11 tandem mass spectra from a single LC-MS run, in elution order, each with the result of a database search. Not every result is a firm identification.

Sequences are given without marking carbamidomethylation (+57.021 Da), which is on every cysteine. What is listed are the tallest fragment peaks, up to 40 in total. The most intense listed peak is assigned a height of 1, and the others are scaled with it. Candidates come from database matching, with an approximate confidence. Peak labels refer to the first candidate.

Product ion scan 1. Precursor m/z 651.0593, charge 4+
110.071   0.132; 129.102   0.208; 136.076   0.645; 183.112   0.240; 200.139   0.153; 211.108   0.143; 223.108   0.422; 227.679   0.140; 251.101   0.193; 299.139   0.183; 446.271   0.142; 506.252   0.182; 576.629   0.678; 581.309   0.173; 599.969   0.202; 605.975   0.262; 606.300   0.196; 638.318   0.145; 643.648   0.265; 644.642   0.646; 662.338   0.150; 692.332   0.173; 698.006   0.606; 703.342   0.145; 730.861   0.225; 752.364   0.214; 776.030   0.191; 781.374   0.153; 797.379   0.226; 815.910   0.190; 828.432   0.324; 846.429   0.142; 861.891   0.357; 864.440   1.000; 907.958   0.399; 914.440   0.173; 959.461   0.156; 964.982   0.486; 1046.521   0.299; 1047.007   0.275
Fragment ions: y4 at 446.271, y8 at 828.432, y9 +M at 959.461, y12++ +VQH at 662.338, y13++ +H at 730.861, y15++ +GL at 815.910, y16++ +P at 864.440, y16+++ at 576.629, y17++ +S at 907.958, y18++ +N at 964.982, y18+++ at 643.648, y19++ +Y at 1046.521, y19+++ at 698.006, y20+++ +Y at 752.364, y21+++ +S at 781.374, b22+++ at 776.030, int. SY-CO at 223.108, int. SY at 251.101, H immonium at 110.071, Y immonium at 136.076
Shortlist: {"AGMSYYNSPGLHVQHMGTSHGITR": 0.99}
PTMs: none

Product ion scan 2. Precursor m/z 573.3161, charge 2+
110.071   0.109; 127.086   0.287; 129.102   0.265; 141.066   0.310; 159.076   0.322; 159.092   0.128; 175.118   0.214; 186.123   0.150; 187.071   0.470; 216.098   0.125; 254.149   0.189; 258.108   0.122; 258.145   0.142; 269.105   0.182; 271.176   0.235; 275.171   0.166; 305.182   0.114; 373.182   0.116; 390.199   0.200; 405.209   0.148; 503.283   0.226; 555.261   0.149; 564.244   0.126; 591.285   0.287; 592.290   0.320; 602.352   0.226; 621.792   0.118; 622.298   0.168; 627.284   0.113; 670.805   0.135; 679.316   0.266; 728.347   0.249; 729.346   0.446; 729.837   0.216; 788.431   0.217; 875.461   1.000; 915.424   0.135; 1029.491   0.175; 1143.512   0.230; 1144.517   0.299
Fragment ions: y2 +QK at 275.171, y3 +D at 390.199, y4 +I at 503.283, y5 +V at 602.352, y6 +W at 788.431, y7 +S at 875.461, b2 +VK[Carbamyl] at 271.176, y1-H2O at 129.102, y2-NH3 at 258.145, b2-NH3 at 254.149, W immonium at 159.092
Shortlist: {"VK[Carbamyl]SWVIDQK": 0.90}
PTMs: carbamylation on K2

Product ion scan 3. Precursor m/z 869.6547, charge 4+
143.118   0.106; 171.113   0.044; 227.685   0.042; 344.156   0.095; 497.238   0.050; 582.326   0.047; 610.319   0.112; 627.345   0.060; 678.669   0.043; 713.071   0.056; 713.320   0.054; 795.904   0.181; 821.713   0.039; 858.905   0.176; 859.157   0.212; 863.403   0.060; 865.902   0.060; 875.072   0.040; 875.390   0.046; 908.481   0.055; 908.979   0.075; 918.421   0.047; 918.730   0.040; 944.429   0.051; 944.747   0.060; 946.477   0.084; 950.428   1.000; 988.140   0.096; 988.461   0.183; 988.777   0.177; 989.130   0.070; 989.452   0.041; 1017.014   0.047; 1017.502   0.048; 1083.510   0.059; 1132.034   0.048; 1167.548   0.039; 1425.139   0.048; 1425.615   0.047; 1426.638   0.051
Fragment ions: y8 at 946.477, y14++ at 795.904, y16++ +PK at 908.481, y18++ +GC at 1017.014, y20++ +DD at 1132.034, y21++ +A at 1167.548, y22+++ +E at 821.713, y23+++ +C at 875.072, y28+++ at 1083.510, b2 +AV at 171.113, b6 at 627.345, b26++ at 1425.139, b26+++ at 950.428, b5-NH3 at 497.238, b6-NH3 at 610.319, b13-H2O at 1425.615, a2 at 143.118, int. GDK[Carbamyl] at 344.156, y16++ iso1 at 908.979
Shortlist: {"AVGDK[Carbamyl]LPECEADDGCPKPPEIAHGYVEHSVR": 0.35}

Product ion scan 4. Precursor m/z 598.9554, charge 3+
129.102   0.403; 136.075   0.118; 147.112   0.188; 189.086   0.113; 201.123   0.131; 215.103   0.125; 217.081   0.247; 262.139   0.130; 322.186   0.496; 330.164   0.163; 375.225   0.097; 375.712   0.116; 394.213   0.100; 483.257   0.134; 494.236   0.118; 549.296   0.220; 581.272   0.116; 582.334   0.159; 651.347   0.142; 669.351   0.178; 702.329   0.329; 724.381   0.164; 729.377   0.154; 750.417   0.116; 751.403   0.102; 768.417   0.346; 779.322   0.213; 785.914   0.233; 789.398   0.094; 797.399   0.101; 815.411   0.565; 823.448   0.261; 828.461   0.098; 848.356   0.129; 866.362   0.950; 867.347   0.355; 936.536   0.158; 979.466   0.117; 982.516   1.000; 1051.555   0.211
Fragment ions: y1 +K at 147.112, y2 +D at 262.139, y3++ +D at 189.086, y7 at 815.411, b4 at 494.236, b7 +NEE at 866.362, y1-H2O at 129.102, y7-H2O at 797.399, b7-H2O at 848.356
Shortlist: {"KSMFNEELDLPIDDK as its M+1 isotope": 0.75, "KSMFN[Deamidated]EELDLPIDDK": 0.15}
The extra dalton could be deamidation or an isotope peak.

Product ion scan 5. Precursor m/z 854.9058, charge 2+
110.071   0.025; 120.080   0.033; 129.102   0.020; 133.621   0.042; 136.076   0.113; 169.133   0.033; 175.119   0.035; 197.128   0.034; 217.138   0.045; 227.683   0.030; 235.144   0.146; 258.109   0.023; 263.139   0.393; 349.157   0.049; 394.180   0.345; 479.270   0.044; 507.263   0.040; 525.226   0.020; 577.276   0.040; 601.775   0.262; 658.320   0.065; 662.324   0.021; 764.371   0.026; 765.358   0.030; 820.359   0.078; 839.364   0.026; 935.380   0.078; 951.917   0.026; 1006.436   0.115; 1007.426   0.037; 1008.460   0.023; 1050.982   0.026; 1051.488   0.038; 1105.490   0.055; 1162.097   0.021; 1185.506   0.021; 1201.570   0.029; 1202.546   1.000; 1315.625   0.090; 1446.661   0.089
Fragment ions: y1 +R at 175.119, y4 +Q[Deamidated]CI at 577.276, y6 +QD at 820.359, y7 +D at 935.380, y8 +A at 1006.436, y9 +V at 1105.490, y10 +P at 1202.546, y10++ at 601.775, y11 +L at 1315.625, y11++ at 658.320, y12 +M at 1446.661, b2 +YV at 263.139, b3 +M at 394.180, b4 +L at 507.263, y10-NH3 at 1185.506, y13-H2O++ at 764.371, a2 at 235.144, a4 at 479.270, int. PV-CO at 169.133, int. PV at 197.128, Y immonium at 136.076
Shortlist: {"YVMLPVADQDQ[Deamidated]CIR": 0.95}
PTMs: deamidation on Q11

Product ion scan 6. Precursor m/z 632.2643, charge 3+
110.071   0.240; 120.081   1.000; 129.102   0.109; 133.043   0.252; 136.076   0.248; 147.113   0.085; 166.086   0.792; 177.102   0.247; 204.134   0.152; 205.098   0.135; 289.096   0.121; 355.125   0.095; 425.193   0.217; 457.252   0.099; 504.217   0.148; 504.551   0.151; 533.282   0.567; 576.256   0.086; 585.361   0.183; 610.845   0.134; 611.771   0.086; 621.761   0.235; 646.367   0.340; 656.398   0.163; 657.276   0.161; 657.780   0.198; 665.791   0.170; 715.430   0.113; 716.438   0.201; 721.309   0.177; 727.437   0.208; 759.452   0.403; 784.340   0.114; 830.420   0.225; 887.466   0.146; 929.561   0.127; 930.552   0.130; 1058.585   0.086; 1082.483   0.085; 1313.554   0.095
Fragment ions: y1 +F at 166.086, b3 +TWH at 425.193, b8 at 1082.483, b9++ +C at 621.761, b10 +A at 1313.554, b10++ at 657.276, b11++ +Q at 721.309, int. CGA at 289.096, H immonium at 110.071, F immonium at 120.081, C(cam) immonium at 133.043, b10++ iso1 at 657.780
Shortlist: {"TWHPEHFFCAQCGAF": 0.90}
PTMs: only the fixed ones

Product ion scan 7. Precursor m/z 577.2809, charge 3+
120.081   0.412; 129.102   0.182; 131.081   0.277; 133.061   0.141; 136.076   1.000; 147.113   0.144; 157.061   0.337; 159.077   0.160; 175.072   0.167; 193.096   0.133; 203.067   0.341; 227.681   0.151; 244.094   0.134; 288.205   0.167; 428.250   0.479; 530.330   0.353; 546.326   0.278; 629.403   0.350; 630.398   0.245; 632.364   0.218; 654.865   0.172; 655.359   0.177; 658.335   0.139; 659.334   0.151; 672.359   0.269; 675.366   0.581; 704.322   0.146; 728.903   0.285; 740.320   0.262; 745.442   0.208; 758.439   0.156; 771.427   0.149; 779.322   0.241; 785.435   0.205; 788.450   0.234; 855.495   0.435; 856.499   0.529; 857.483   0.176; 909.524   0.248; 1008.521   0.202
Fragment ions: y1 +K at 147.113, y4 +DLK[Carbamyl] at 546.326, y5 +E at 675.366, y6 +I at 788.450, b2 +SD at 203.067, b8 at 779.322, y1-H2O at 129.102, y5-NH3 at 658.335, y6-NH3 at 771.427, a2 at 175.072, Y immonium at 136.076
Shortlist: {"SDPTSYAGYIEDLK[Carbamyl]K": 0.90}
PTMs: carbamylation on K14

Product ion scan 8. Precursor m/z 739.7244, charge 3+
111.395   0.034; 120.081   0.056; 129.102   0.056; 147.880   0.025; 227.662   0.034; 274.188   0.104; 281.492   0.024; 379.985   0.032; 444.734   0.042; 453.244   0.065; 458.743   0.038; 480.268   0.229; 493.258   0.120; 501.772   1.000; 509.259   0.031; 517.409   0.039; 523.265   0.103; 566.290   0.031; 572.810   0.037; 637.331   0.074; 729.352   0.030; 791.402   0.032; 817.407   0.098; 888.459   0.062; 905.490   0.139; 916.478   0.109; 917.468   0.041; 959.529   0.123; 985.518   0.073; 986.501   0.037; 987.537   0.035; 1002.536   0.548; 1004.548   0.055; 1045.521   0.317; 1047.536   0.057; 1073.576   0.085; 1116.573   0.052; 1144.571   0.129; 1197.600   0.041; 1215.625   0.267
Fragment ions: y2 +VR at 274.188, y4 +YE at 566.290, y5 +A at 637.331, y7 +PK[Carbamyl] at 905.490, y7++ at 453.244, y8 +P at 1002.536, y8++ at 501.772, y9 +A at 1073.576, b7 at 817.407, b8 +V at 916.478, b8++ at 458.743, b9 +E at 1045.521, b9++ at 523.265, b11 +VA at 1215.625, y6-NH3 at 791.402, y7-NH3 at 888.459, y7-NH3++ at 444.734, y8-NH3 at 985.518, y8-NH3++ at 493.258, int. PPK[Carbamyl]AYE at 729.352, F immonium at 120.081
Shortlist: {"KPFSIEDVEVAPPK[Carbamyl]AYEVR": 0.90}
PTMs: carbamylation on K14

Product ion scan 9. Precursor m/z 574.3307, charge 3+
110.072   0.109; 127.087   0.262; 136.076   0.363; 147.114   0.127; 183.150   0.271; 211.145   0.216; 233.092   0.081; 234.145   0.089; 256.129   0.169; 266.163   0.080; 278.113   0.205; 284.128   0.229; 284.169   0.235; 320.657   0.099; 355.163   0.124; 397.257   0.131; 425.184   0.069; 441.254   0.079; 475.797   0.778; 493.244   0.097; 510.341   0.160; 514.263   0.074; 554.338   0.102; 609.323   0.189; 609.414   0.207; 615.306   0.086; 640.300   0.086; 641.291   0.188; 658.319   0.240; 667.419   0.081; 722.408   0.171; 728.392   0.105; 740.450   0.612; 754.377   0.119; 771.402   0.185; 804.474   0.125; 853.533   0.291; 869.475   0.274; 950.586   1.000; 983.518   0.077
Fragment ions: y1 +K at 147.114, y2 +H at 284.169, y3 +I at 397.257, y4 +I at 510.341, y5 +V at 609.414, y6 +M at 740.450, y7 +L at 853.533, y8 +P at 950.586, y8++ at 475.797, b5 at 514.263, b7 +SG at 658.319, b8 +L at 771.402, y2-H2O at 266.163, b2-NH3 at 284.128, b3-NH3 at 355.163, b7-H2O at 640.300, b7-NH3 at 641.291, b7-H2O++ at 320.657, b8-NH3 at 754.377, int. LP-CO at 183.150, int. LP at 211.145, int. PLMV at 441.254, int. PLMVI at 554.338, int. PLMVII at 667.419, H immonium at 110.072
Shortlist: {"[Carbamyl]-KEAAASGLPLMVIIHK": 0.90}
PTMs: carbamylation on the N-terminus

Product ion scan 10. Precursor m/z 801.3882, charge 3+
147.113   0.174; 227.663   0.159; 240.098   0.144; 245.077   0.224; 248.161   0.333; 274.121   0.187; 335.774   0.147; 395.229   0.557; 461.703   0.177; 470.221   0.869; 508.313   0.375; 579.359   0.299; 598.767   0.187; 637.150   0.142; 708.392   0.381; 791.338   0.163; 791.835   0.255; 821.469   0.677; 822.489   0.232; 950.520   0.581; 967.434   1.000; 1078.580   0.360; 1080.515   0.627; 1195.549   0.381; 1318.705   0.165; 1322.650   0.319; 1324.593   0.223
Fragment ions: y1 +K at 147.113, y2 +T at 248.161, y3 +F at 395.229, y4 +L at 508.313, y5 +A at 579.359, y6 +E at 708.392, y7 +L at 821.469, y8 +E at 950.520, y9 +Q at 1078.580, y11 +DE at 1322.650, b9 at 967.434, b10 +L at 1080.515, b11 +D at 1195.549, b12 +E at 1324.593, b14++ +QE at 791.338, int. DE at 245.077, b14++ iso1 at 791.835
Shortlist: {"LHD[Dehydrated]VNSDGFLDEQELEALFTK": 0.35, "LHDVNSD[Dehydrated]GFLDEQELEALFTK": 0.30, "LHDVNS[Dehydrated]DGFLDEQELEALFTK": 0.20}
The doubt is over which residue is modified.

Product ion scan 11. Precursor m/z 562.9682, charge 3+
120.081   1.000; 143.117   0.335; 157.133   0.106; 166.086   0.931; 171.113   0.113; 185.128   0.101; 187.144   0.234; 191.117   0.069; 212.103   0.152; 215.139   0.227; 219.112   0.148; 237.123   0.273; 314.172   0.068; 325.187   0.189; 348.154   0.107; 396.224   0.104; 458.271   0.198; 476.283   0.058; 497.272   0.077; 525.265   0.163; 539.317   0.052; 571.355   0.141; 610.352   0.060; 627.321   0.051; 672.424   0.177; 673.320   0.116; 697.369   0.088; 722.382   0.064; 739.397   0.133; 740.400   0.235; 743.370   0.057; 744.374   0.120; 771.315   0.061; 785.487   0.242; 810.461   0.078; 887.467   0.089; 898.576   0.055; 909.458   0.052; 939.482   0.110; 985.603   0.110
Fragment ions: no assignments
Shortlist: no peptide assigned

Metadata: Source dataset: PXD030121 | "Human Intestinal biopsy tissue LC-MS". organism=Homo sapiens. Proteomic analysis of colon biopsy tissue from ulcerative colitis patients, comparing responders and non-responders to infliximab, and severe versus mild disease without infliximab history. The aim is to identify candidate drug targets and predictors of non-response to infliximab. Experimental condition: material: colon biopsy tissue; clinical group: severe ulcerative colitis; treatment: none (no infliximab history). The peptides result from digestion with trypsin. MS instrument: Orbitrap Exploris 480 | fragmentation: HCD.